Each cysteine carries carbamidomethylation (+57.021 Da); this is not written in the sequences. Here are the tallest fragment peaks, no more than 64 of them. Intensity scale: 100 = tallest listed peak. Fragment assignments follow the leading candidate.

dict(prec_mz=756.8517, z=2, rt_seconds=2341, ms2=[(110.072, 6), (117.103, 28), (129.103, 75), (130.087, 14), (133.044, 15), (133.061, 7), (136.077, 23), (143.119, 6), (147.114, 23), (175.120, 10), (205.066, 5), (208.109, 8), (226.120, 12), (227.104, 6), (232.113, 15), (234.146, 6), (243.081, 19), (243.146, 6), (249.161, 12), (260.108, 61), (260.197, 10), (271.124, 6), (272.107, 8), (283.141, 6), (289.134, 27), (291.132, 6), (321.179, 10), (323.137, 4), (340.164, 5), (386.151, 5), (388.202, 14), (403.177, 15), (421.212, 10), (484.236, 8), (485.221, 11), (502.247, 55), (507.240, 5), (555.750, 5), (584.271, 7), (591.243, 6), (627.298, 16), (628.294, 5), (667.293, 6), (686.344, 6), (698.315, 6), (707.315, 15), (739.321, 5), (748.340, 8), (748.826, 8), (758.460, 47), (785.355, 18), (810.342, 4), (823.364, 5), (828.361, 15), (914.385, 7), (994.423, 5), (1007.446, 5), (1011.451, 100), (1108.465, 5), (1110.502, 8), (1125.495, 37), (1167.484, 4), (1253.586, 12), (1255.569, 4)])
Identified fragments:
147.114  y1 +K
260.197  y2 +L
698.315  y5 +N[Deamidated]YC
785.355  y6 +S
1011.451  y8 +PE
1125.495  y9 +N
1253.586  y10 +K
627.298  y10²⁺
707.315  y11²⁺ +C
260.108  b2 +VC
388.202  b3 +K
502.247  b4 +N
129.103  y1-H2O
130.087  y1-NH3
994.423  y8-NH3
1108.465  y9-NH3
484.236  b4-H2O
485.221  b4-NH3
232.113  a2
748.340  p-NH3²⁺
227.104  internal PE
243.146  internal KN
289.134  internal CK
403.177  internal CKN
133.044  Imm-C(cam)
136.077  Imm-Y
Putative peptide: VCKNPESN[Deamidated]YCLK, almost certain, 99%
Chemical formula: C63H101N17O22S2
Precursor mass error: +9.2 ppm
Cleavages seen: 8 of 11
From protein: All-trans-retinol dehydrogenase [NAD(+)] ADH1B (ADH1B, P00325)
Protein's organism: Homo sapiens
Precursor neutral mass: 1511.689 Da

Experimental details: Sample origin: Homo sapiens. Experimental condition: method: Q Exactive, LC-MS/MS. The peptides result from digestion with trypsin. MS2 fragmentation method: HCD.